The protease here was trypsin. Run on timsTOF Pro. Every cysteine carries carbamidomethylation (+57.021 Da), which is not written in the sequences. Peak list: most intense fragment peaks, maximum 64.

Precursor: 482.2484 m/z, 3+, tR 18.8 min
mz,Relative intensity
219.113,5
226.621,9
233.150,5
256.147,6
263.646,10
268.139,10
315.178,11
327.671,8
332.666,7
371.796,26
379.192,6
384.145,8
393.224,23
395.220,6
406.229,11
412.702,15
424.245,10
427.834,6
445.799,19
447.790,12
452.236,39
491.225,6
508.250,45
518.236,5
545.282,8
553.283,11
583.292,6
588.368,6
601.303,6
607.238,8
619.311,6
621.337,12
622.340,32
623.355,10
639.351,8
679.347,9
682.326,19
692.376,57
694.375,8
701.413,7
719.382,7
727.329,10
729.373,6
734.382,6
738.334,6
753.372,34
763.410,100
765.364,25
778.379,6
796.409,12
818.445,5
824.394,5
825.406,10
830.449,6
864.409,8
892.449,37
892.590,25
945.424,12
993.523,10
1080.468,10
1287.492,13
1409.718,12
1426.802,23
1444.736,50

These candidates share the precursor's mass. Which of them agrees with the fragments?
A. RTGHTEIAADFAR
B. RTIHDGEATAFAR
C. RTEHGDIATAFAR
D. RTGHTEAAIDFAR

It's D: RTGHTEAAIDFAR. Counting the matched b and y ions gives 9 for A, 1 for B, 1 for C and 14 for D.

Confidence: near certain
Annotation: 219.113 FA internal, 226.621 b4(2+), 268.139 b5-18(2+), 315.178 b3, 332.666 b6-18(2+), 393.224 y3, 412.702 b8(2+), 452.236 b4, 491.225 y4-17, 508.250 y4, 553.283 b5, 621.337 y5, 682.326 b6, 692.376 y6, 753.372 b7, 763.410 y7, 796.409 a8, 824.394 b8, 892.449 y8, 1444.736 precursor